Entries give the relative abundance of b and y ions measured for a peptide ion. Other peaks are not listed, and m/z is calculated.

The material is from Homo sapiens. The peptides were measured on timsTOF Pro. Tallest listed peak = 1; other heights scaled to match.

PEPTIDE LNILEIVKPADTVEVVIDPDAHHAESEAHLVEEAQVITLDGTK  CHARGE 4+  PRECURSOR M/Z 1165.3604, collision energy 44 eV
```text
305.182 0.59 y3
341.218 0.50 b3
420.209 0.41 y4
583.345 0.62 b5
634.341 0.41 y6
696.429 0.39 b6
747.425 0.41 y7
768.438 0.29 b14^2+
795.497 0.35 b7
826.946 0.81 y15^2+
846.493 0.41 y8
867.506 0.39 b16^2+
923.592 0.17 b8
974.552 0.38 y9
1045.589 0.08 y10
1123.120 0.28 b21^2+
1300.633 0.62 y24^2+
1403.735 0.51 b26^2+
1406.673 1.00 y26^2+
1468.256 0.77 b27^2+
```

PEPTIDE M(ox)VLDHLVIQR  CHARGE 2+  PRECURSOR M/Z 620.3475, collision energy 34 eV
```text
303.178 0.54 y2
360.195 0.57 b3
416.262 1.00 y3
475.222 0.64 b4
515.330 0.33 y4
612.281 0.61 b5
628.414 0.50 y5
725.365 0.82 b6
765.473 0.54 y6
824.433 0.33 b7
880.500 0.52 y7
993.584 0.54 y8
1065.576 0.39 b9
```

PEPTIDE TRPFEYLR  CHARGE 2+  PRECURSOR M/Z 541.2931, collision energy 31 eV
```text
258.156 0.92 b2
451.266 0.70 y3
580.309 0.75 y4
631.320 0.82 b5
727.377 0.35 y5
794.383 0.44 b6
824.430 1.00 y6
907.467 0.35 b7
```

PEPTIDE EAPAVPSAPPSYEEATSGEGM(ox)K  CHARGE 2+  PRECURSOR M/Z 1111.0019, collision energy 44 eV
```text
351.170 0.89 y3
369.177 0.15 b4
468.245 1.00 b5
723.367 0.85 b8
725.313 0.55 y7
1054.436 0.84 y10
1498.637 0.74 y14
```